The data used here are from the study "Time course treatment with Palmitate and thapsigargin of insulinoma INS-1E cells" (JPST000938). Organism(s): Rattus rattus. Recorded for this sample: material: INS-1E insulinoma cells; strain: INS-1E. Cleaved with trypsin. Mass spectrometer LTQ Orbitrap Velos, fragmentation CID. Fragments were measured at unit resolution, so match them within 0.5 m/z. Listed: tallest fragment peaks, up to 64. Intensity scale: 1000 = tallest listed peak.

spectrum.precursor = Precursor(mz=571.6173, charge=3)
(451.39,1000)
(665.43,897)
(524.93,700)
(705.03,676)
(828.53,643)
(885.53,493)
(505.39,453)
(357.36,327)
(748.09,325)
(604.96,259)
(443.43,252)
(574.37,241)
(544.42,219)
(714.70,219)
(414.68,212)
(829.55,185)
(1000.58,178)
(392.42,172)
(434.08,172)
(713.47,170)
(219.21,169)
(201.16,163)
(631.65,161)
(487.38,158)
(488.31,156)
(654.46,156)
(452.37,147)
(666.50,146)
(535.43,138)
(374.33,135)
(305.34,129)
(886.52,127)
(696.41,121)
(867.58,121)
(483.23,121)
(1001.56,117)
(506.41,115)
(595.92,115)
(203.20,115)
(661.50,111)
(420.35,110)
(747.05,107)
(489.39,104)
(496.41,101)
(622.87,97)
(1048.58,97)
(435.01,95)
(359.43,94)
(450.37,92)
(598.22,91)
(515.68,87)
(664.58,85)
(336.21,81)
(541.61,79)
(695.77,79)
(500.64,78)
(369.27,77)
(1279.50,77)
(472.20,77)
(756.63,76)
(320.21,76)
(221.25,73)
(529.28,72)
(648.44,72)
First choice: (+304.21)-SLC(+57.02)YGDM(+15.99)DK(+304.21)
Posterior probability: 0.99
Alternative assignments: none in contention
Elemental formula: C58[13C]14H117N17[15N]2O24S2
Mass error: -4.1 ppm
Explained intensity: 59%
Protein: Copine 3 (Cpne3, D3ZLA3)
Position in protein: 295-303
Observed mass: 1711.830 Da
Annotated peaks:
357.36	y3²⁺
392.42	b1
414.68	y4²⁺ or b4²⁺
443.43	y5²⁺ or b5²⁺
451.39	y1
452.37	y1 isotope
487.38	b2-H2O
500.64	b6²⁺
505.39	b2
506.41	b2 isotope
524.93	y6²⁺
574.37	b7²⁺
595.92	y7-H2O²⁺
604.96	y7²⁺
622.87	b8-H2O²⁺
648.44	b3-NH3
661.50	y8²⁺
665.43	b3
666.50	b3 isotope
696.41	y3-NH3
713.47	y3
828.53	y4 or b4
885.53	y5 or b5
1000.58	b6
1001.56	b6 isotope
1048.58	y6